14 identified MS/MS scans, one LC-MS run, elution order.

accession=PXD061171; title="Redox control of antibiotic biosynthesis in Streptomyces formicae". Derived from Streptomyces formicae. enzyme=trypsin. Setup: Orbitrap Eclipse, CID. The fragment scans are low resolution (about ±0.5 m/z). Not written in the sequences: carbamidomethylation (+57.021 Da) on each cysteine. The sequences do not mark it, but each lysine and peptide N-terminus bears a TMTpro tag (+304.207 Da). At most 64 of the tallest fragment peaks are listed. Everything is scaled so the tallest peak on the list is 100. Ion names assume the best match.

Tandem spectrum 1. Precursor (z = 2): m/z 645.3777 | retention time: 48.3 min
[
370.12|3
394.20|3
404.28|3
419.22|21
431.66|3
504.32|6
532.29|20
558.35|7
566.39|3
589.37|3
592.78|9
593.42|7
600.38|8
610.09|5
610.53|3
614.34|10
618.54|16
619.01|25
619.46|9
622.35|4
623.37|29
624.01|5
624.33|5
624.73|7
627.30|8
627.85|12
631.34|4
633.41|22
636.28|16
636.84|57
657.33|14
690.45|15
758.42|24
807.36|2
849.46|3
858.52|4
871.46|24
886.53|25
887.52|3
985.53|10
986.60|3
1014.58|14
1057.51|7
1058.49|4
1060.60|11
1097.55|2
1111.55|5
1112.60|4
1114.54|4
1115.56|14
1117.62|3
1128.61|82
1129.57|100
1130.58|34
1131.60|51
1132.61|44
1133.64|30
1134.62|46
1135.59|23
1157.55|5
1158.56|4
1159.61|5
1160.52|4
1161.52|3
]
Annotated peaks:
404.28,y3
600.38,y5
657.33,y6
758.42,y7
871.46,y8
419.22,b1
532.29,b2
633.41,b3
690.45,b4
886.53,b6
1014.58,b7
1115.56,b8
1097.55,b8-H2O
504.32,a2
858.52,a6
636.84,precursor-H2O++
887.52,b6 iso1
Candidates:
1. NLTGPVQTR (prob. 99%)

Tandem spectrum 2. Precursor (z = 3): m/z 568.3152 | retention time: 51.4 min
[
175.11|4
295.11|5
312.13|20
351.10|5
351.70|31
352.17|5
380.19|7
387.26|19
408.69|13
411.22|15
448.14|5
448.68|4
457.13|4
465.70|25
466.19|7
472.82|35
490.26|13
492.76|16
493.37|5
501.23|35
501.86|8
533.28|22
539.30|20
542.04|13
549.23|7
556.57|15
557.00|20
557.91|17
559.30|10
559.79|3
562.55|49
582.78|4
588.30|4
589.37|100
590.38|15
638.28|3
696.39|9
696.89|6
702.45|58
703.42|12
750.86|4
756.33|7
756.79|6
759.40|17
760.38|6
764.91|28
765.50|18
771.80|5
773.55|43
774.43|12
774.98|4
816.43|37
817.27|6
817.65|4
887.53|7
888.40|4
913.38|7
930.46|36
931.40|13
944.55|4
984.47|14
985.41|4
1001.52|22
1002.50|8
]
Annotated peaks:
175.11,y1
312.13,y2
411.22,y3
539.30,y4
759.40,y6
380.19,y6++
816.43,y7
408.69,y7++
930.46,y8
465.70,y8++
1001.52,y9
490.26,b3
589.37,b4
773.55,b6
387.26,b6++
887.53,b7
944.55,b8
472.82,b8++
582.78,b10++
696.39,b12++
764.91,b13++
351.70,y5++ or b5++
501.23,y9++ or b9++
702.45,b5 or y5
562.55,precursor-H2O+++
590.38,b4 iso1
760.38,y6 iso1
774.43,b6 iso1
817.27,y7 iso1
888.40,b7 iso1
931.40,y8 iso1
1002.50,y9 iso1
Candidates:
1. AGGVLANGGYQVHR (prob. 99%)

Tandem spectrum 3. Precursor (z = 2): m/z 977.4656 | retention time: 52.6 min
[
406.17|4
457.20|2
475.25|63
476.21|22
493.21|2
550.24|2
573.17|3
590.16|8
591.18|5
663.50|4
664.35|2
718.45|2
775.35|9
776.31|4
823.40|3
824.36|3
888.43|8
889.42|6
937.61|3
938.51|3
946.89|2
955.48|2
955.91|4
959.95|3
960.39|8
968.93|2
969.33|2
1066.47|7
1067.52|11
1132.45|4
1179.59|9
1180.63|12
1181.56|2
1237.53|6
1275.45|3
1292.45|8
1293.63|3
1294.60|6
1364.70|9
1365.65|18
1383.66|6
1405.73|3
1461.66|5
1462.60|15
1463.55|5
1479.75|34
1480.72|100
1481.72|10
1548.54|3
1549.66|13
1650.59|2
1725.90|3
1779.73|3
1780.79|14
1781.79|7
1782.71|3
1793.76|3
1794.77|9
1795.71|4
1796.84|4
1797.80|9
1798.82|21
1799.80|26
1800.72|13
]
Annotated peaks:
475.25,y4
590.16,y5
718.45,y7
775.35,y8
888.43,y9
1548.54,y15
406.17,b1
493.21,b2
550.24,b3
663.50,b4
823.40,b5
937.61,b6
1066.47,b7
1179.59,b8
1293.63,b10
1364.70,b11
1479.75,b12
1779.73,b15
457.20,y4-H2O
573.17,y5-NH3
1462.60,b12-NH3
476.21,y4 iso1
776.31,y8 iso1
889.42,y9 iso1
1463.55,b12-NH3 iso1
Candidates:
1. TSGLCNELGGADGQDR (prob. 99%)

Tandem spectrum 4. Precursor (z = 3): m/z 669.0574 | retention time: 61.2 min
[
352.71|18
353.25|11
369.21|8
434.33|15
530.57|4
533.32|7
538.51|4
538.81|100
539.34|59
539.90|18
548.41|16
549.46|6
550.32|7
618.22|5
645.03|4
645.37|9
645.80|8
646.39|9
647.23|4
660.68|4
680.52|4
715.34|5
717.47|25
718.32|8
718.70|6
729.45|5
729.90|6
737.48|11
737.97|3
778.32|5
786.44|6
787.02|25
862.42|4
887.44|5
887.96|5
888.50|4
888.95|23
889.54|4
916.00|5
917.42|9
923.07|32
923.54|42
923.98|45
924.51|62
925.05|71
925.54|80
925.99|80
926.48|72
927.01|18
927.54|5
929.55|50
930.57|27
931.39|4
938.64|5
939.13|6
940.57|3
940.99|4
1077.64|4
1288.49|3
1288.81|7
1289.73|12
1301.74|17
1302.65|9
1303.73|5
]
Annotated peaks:
548.41,y2
352.71,y3++
538.81,y7++
1288.81,y9
645.03,y9++
680.52,y10++
434.33,b1
533.32,b2
646.39,b3
717.47,b4
929.55,b6
1301.74,b10
729.45,b11++
549.46,y2 iso1
647.23,b3 iso1
718.32,b4 iso1
930.57,b6 iso1
1302.65,b10 iso1
Candidates:
1. EVLAPDGSLDRPK (prob. 99%)

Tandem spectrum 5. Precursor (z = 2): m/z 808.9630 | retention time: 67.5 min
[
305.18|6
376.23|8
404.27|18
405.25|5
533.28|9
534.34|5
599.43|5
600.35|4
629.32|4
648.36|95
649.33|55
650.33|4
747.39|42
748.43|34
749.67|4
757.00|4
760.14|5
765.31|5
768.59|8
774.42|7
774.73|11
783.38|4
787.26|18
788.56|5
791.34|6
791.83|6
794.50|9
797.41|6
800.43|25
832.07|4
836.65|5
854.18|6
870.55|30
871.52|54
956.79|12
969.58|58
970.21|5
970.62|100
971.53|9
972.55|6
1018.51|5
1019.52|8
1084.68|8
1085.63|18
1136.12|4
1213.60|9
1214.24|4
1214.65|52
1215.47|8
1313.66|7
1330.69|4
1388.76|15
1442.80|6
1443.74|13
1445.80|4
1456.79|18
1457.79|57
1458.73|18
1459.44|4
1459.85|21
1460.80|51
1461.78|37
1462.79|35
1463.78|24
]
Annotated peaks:
599.43,y5
870.55,y8
969.58,y9
1084.68,y10
1213.60,y11
404.27,b1
533.28,b2
648.36,b3
747.39,b4
1018.51,b7
1442.80,b11
376.23,a1
405.25,b1 iso1
Candidates:
1. VEDVPSSPTLIR (prob. 99%)

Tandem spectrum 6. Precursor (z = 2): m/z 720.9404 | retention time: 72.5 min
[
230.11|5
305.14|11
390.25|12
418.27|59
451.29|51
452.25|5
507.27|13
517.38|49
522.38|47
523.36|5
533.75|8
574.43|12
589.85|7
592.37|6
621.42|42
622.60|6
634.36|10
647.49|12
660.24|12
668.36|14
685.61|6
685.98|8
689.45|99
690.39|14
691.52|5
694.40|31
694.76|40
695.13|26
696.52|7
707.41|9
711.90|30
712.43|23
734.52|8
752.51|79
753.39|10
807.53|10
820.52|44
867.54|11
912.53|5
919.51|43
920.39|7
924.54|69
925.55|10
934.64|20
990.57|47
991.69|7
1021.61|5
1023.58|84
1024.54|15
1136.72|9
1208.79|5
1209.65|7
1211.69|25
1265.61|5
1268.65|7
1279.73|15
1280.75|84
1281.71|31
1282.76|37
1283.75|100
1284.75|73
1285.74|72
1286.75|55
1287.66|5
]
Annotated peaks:
451.29,y1
522.38,y2
621.42,y3
752.51,y4
867.54,y5
924.54,y6
1023.58,y7
418.27,b1
517.38,b2
574.43,b3
689.45,b4
820.52,b5
919.51,b6
990.57,b7
390.25,a1
711.90,precursor-H2O++
452.25,y1 iso1
523.36,y2 iso1
622.60,y3 iso1
690.39,b4 iso1
753.39,y4 iso1
920.39,b6 iso1
925.55,y6 iso1
991.69,b7 iso1
1024.54,y7 iso1
Candidates:
1. LVGDMVAK (prob. 99%)

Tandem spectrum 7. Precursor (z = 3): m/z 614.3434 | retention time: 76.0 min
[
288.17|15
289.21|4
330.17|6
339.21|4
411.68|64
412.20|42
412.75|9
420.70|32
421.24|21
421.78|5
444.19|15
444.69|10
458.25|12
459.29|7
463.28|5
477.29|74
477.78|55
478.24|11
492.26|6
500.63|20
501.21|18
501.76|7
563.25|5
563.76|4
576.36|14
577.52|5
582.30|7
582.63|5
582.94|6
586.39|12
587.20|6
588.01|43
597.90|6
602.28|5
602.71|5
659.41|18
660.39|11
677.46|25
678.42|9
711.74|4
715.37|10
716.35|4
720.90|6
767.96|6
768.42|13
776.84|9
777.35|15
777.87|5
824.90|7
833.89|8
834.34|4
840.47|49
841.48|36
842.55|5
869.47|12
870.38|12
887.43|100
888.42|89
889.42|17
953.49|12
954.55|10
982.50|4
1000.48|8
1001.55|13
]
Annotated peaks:
288.17,y2
458.25,y4
586.39,y5
715.37,y6
887.43,y8
444.19,y8++
1000.48,y9
500.63,y9++
582.30,y10++
463.28,b2
576.36,b3
677.46,b4
840.47,b5
420.70,b5++
953.49,b6
477.29,b6++
563.25,b8++
777.35,b12++
869.47,y8-H2O
870.38,y8-NH3
982.50,y9-H2O
659.41,b4-H2O
767.96,b12-H2O++
577.52,b3 iso1
587.20,y5 iso1
678.42,b4 iso1
716.35,y6 iso1
Candidates:
1. SAITYLDGEQGILR with an M+1 precursor (prob. 90%)

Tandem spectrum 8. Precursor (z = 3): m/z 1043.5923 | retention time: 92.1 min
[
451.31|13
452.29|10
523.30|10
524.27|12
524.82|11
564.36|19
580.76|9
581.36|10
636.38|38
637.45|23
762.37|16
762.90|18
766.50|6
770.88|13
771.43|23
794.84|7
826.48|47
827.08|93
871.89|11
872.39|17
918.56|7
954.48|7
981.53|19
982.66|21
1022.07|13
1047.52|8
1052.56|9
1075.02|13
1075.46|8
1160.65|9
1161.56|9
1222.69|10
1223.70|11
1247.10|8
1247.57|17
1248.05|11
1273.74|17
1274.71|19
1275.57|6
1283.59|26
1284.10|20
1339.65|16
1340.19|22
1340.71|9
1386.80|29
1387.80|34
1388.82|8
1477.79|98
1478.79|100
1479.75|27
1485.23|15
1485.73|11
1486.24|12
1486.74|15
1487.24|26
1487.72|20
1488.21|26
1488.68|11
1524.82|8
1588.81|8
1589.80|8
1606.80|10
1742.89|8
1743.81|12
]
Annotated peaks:
451.31,y1
564.36,y2
766.50,y4
981.53,y7
1052.56,y8
1222.69,y10
1477.79,y13
1742.89,y15
872.39,y15++
1247.57,y22++
523.30,b2
636.38,b3
918.56,b6
1047.52,b7
1160.65,b8
1273.74,b9
1386.80,b10
762.90,b11++
826.48,b12++
954.48,b15++
982.66,b16++
1075.02,b18++
1283.59,b23++
1340.19,b24++
1588.81,y14-NH3
1478.79,y13 iso1
1589.80,y14-NH3 iso1
Candidates:
1. FALPNAEILIHQPSAGLAGSASDIK (prob. 99%)

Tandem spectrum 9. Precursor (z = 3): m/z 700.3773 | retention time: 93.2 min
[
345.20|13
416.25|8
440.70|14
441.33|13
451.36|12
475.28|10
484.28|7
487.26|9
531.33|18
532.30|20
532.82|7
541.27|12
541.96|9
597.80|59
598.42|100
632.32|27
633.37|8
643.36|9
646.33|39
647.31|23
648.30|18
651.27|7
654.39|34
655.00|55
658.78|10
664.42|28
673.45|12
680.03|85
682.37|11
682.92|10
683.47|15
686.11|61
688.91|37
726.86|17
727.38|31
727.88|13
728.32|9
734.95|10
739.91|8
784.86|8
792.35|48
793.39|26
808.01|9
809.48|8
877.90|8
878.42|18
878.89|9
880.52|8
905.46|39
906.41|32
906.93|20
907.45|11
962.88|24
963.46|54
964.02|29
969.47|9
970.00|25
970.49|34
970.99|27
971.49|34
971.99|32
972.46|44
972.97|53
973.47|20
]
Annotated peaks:
345.20,y3
416.25,y4
531.33,y5
632.32,y6
792.35,y7
905.46,y8
646.33,y12++
809.48,b4
880.52,b5
484.28,b6++
597.80,b8++
654.39,b9++
784.86,b11++
877.90,b13++
963.46,b15++
633.37,y6 iso1
793.39,y7 iso1
Candidates:
1. LYVEASNLLCTDAGLR (prob. 90%)

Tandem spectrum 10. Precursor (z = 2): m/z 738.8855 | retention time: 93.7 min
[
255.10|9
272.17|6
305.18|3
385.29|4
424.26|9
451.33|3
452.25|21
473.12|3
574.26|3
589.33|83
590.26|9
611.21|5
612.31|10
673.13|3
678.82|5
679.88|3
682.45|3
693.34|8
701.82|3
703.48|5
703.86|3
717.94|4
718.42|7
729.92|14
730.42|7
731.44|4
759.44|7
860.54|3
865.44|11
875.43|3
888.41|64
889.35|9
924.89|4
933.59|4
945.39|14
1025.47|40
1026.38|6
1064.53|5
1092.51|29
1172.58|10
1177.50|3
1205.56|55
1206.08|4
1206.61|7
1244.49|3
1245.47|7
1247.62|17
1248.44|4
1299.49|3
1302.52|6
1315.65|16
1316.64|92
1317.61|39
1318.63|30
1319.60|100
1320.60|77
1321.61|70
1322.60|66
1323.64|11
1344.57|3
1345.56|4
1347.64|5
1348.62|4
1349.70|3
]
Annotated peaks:
272.17,y2
385.29,y3
589.33,y5
718.42,y6
865.44,y7
1025.47,y8
452.25,b1
612.31,b2
759.44,b3
888.41,b4
945.39,b5
1092.51,b6
1205.56,b7
1302.52,b8
255.10,y2-NH3
424.26,a1
1064.53,a6
729.92,precursor-H2O++
590.26,y5 iso1
889.35,b4 iso1
1026.38,y8 iso1
Candidates:
1. FCFEGFLPR (prob. 99%)

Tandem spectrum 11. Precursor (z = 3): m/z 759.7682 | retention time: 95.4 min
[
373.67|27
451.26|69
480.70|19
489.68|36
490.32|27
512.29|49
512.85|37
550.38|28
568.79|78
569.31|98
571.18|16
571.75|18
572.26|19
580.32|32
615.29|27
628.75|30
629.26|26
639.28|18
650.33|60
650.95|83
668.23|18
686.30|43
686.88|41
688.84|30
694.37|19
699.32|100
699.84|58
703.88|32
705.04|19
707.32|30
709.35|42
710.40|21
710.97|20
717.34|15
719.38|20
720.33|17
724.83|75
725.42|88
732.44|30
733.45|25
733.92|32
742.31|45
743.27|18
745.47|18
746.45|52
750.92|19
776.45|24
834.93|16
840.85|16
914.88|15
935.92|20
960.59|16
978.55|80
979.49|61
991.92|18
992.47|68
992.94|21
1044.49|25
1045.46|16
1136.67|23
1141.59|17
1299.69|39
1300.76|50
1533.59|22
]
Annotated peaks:
451.26,y1
580.32,y2
709.35,y3
978.55,y6
1141.59,y7
571.75,y7++
1136.67,b7
569.31,b7++
1299.69,b8
650.33,b8++
699.32,b9++
710.40,y3 iso1
979.49,y6 iso1
Candidates:
1. SYELILLYPTAEEK (prob. 90%)

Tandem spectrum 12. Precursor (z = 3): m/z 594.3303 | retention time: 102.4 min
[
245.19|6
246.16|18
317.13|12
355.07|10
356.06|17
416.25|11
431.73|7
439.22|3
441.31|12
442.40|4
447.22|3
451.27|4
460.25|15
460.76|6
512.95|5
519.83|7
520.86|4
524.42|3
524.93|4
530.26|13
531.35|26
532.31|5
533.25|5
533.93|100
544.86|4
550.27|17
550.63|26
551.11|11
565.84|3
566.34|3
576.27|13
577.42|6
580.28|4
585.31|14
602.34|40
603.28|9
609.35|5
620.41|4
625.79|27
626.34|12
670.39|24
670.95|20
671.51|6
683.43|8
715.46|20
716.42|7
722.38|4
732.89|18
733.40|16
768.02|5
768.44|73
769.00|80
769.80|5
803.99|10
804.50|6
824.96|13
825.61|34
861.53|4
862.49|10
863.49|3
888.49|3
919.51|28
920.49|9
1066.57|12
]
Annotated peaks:
246.16,y2
317.13,y3
416.25,y4
531.35,y5
602.34,y6
715.46,y7
460.25,y9++
620.41,b3
733.40,b4
1066.57,b7
533.93,b7++
625.79,b9++
683.43,b10++
732.89,b11++
768.44,b12++
803.99,b13++
585.31,y6-NH3
862.49,y8 or b5
919.51,y9 or b6
532.31,y5 iso1
603.28,y6 iso1
716.42,y7 iso1
Candidates:
1. VTDLEGFLADVAAR (prob. 99%)

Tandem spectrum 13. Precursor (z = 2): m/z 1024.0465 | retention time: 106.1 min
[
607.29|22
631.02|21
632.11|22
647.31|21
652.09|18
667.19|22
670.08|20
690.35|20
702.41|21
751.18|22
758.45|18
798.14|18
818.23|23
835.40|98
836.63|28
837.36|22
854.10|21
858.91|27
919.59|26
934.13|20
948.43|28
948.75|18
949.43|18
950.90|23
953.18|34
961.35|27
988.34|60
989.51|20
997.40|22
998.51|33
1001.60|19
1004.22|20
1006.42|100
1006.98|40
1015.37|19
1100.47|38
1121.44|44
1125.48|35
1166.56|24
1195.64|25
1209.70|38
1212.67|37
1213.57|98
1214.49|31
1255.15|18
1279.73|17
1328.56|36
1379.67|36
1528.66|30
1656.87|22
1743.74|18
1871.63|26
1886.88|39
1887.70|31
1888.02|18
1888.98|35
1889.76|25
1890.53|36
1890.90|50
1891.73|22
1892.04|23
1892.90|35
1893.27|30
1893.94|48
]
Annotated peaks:
1212.67,y10
607.29,b3
835.40,b5
948.43,b6
1166.56,b8
1279.73,b9
1195.64,y10-NH3
702.41,b4-H2O
818.23,b5-NH3
1001.60,b7-H2O
Candidates:
1. SQSLDLAFLVAEMYR (prob. 90%)

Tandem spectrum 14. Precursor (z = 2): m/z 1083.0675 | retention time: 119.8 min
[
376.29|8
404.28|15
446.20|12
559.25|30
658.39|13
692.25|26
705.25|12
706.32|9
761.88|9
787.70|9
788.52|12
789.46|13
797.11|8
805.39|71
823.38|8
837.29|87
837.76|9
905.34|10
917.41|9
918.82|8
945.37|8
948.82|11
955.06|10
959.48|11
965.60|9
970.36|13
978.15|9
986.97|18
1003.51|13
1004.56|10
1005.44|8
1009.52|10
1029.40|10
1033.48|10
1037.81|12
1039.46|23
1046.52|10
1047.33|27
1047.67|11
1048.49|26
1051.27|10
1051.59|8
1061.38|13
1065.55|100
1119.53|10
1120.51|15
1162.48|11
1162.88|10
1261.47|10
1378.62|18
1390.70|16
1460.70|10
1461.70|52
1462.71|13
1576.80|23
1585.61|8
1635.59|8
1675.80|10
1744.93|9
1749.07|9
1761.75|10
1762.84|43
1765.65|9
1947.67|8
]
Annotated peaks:
788.52,y8
917.41,y9
1046.52,y10
1460.70,y14
1761.75,y17
404.28,b1
705.25,b4
905.34,b6
1119.53,b8
376.29,a1
Candidates:
1. VSVDAEVDEEGTVLVSGR (prob. 90%)